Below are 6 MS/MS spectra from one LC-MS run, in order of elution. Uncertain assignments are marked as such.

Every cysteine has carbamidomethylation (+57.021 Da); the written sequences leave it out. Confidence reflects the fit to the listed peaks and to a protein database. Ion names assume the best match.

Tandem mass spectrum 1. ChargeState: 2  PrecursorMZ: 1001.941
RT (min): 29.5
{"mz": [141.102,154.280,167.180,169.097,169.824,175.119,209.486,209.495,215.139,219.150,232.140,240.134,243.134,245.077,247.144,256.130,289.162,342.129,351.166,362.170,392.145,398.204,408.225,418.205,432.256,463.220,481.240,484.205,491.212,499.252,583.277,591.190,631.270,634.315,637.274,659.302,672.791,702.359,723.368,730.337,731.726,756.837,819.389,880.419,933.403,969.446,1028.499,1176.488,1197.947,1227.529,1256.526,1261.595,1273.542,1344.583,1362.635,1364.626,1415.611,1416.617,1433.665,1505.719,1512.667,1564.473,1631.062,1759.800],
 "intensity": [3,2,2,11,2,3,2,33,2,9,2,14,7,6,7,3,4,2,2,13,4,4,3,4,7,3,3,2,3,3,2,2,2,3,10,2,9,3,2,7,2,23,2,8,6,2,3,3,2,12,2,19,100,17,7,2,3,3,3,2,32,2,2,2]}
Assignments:
175.119,y1
232.140,y2
289.162,y3
418.205,y4
933.403,y9
1176.488,y11
1273.542,y12
637.274,y12(2+)
1344.583,y13
672.791,y13(2+)
1415.611,y14
1512.667,y15
756.837,y15(2+)
247.144,b2
362.170,b3
491.212,b4
659.302,b6
730.337,b7
219.150,a2
463.220,a4
141.102,internal PA-CO
169.097,internal PA
240.134,internal PAA
245.077,internal DE
342.129,internal DEP
392.145,internal FDE
1416.617,y14 13C
Best match: VFDEPAAPS(fo)QGSQNEEGGR
Estimated confidence: very likely

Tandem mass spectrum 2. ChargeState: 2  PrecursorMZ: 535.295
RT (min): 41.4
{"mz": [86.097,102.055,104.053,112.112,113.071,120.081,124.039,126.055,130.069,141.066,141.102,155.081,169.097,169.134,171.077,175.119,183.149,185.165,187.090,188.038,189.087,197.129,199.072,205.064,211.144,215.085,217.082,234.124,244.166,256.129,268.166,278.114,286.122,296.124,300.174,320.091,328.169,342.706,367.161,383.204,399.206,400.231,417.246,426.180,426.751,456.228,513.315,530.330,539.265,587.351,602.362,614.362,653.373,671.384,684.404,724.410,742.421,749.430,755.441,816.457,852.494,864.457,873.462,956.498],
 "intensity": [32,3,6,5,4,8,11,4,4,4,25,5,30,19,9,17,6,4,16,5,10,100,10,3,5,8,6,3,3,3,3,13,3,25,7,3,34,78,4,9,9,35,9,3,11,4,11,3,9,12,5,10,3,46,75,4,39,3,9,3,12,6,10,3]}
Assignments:
175.119,y1
400.231,y4
513.315,y5
614.362,y6
671.384,y7
742.421,y8
873.462,y9
197.129,b2
328.169,b3
399.206,b4
456.228,b5
383.204,y4-NH3
653.373,y7-H2O
724.410,y8-H2O
539.265,b6-H2O
112.112,a1
169.134,a2
300.174,a3
155.081,internal PG
183.149,internal IP-CO
211.144,internal IP
268.166,internal IPG
86.097,immonium L/I
104.053,immonium M
Best match: (+26)-LGMAGTIPGAR
Estimated confidence: very likely

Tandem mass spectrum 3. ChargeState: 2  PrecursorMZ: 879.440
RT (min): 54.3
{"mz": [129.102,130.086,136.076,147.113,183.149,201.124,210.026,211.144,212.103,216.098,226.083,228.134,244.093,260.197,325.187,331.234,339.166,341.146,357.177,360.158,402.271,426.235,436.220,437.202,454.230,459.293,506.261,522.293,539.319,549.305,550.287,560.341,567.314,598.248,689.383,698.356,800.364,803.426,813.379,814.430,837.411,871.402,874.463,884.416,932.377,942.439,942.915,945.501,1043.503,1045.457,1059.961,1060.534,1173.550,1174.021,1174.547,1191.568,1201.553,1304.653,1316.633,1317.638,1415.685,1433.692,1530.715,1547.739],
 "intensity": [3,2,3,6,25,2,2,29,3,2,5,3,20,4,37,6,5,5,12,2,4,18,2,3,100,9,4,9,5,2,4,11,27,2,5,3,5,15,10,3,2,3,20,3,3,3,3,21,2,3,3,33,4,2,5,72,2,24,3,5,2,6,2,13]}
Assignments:
147.113,y1
260.197,y2
331.234,y3
402.271,y4
459.293,y5
560.341,y6
689.383,y7
803.426,y8
874.463,y9
945.501,y10
1060.534,y11
1191.568,y12
1304.653,y13
1433.692,y14
1547.739,y15
211.144,b2
325.187,b3
454.230,b4
567.314,b5
698.356,b6
813.379,b7
884.416,b8
129.102,y1-H2O
130.086,y1-NH3
1043.503,y11-NH3
1173.550,y12-H2O
1174.547,y12-NH3
1415.685,y14-H2O
1530.715,y15-NH3
436.220,b4-H2O
437.202,b4-NH3
549.305,b5-H2O
550.287,b5-NH3
183.149,a2
426.235,a4
539.319,a5
216.098,internal NE-CO
226.083,internal NE-H2O
244.093,internal NE
339.166,internal NEI-H2O
357.177,internal NEI
360.158,internal IMD
Best match: (+26)-LANEIMDAANETGAAIK
Estimated confidence: likely

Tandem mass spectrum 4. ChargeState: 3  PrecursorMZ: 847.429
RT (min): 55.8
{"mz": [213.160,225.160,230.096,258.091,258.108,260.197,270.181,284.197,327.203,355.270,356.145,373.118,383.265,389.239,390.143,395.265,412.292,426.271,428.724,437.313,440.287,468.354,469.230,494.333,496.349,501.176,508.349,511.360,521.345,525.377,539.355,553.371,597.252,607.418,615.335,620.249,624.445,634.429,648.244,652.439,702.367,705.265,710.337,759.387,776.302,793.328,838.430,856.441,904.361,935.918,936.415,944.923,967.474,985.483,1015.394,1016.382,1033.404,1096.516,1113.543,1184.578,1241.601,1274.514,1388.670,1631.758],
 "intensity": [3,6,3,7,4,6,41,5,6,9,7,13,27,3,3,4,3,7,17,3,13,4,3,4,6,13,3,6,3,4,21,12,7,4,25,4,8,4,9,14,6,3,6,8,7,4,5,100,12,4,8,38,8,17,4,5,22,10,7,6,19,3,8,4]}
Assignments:
260.197,y2
389.239,y3
615.335,y5
702.367,y6
759.387,y7
856.441,y8
428.724,y8(2+)
985.483,y9
1113.543,y10
1184.578,y11
1241.601,y12
1388.670,y13
1631.758,y15
944.923,y17(2+)
270.181,b3
383.265,b4
496.349,b5
553.371,b6
652.439,b7
838.430,y8-H2O
967.474,y9-H2O
1096.516,y10-NH3
935.918,y17-H2O(2+)
936.415,y17-NH3(2+)
634.429,b7-H2O
355.270,a4
468.354,a5
525.377,a6
624.445,a7
213.160,internal LV
230.096,internal PC-CO
258.091,internal PC
258.108,internal QE
284.197,internal IIG
356.145,internal PEE
373.118,internal PCN(deam)
469.230,internal PEEI
501.176,internal PCN(deam)Q
597.252,internal PGSPEE
648.244,internal PCN(deam)QF
705.265,internal PCN(deam)QFG
Best match: GLVIIGVPCN(deam)QFGAQEPGSPEEIK
Estimated confidence: very likely
Alternatives: GLVIIGVPCNQ(deam)FGAQEPGSPEEIK, long shot
These differ only in where the modification sits.

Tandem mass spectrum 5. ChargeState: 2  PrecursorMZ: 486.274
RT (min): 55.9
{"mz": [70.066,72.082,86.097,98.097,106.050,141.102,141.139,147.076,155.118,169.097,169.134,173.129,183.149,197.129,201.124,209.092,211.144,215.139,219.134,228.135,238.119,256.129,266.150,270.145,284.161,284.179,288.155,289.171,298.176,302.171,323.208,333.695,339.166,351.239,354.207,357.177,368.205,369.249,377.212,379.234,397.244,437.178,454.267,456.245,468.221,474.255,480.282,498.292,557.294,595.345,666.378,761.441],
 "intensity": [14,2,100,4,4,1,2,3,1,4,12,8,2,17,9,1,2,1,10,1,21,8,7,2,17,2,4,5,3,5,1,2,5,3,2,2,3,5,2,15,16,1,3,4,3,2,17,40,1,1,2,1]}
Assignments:
106.050,y1
219.134,y2
474.255,y5
197.129,b2
284.161,b3
397.244,b4
498.292,b5
595.345,b6
666.378,b7
201.124,y2-H2O
288.155,y3-H2O
456.245,y5-H2O
557.294,y6-H2O
266.150,b3-H2O
379.234,b4-H2O
480.282,b5-H2O
98.097,a1
169.134,a2
369.249,a4
141.102,internal PA-CO
169.097,internal PA
215.139,internal IT
238.119,internal PAS-H2O
256.129,internal PAS
270.145,internal TPA
302.171,internal SIT
357.177,internal TPAS
70.066,immonium P
72.082,immonium V
86.097,immonium L/I
Best match: (+26)-VASITPASLS
Estimated confidence: very likely

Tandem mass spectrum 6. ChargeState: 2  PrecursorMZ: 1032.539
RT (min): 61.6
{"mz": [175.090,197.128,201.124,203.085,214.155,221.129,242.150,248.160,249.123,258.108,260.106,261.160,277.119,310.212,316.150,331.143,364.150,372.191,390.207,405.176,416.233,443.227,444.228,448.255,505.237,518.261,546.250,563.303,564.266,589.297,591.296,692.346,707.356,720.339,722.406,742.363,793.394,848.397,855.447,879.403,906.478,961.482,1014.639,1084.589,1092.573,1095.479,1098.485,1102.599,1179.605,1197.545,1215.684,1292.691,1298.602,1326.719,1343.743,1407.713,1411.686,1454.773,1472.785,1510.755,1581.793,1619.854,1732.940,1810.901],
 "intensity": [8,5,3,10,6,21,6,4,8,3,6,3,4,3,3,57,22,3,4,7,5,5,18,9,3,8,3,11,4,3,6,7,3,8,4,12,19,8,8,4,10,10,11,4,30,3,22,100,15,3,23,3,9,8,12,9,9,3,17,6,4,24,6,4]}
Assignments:
248.160,y2
563.303,y5
692.346,y6
793.394,y7
906.478,y8
1102.599,y10
1215.684,y11
1343.743,y12
1472.785,y13
1619.854,y14
1732.940,y15
203.085,b2
331.143,b3
444.228,b4
591.296,b5
720.339,b6
848.397,b7
961.482,b8
1084.589,y10-H2O
1326.719,y12-NH3
1454.773,y13-H2O
175.090,a2
416.233,a4
197.128,internal PV
214.155,internal QI-CO
242.150,internal QI
249.123,internal FE-CO
258.108,internal EQ
260.106,internal MQ
261.160,internal IF
277.119,internal FE
310.212,internal LPV
316.150,internal SDI
405.176,internal FEQ
518.261,internal QIFE
Best match: AMQIFEQLPVITESDITK at M+1
Estimated confidence: near certain

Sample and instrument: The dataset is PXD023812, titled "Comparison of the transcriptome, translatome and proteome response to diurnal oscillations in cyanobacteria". Sample source (organism): Synechocystis sp. PCC 6803 substr. GT-I. The sample: strain: PCC 6803 substrain GT-I; material: cells; medium: BG-11; setting: turbidostat photobioreactor, artificial day-night light regime, 7% CO2. The digesting enzyme was trypsin. Fragmentation by HCD; spectra measured on Q Exactive HF.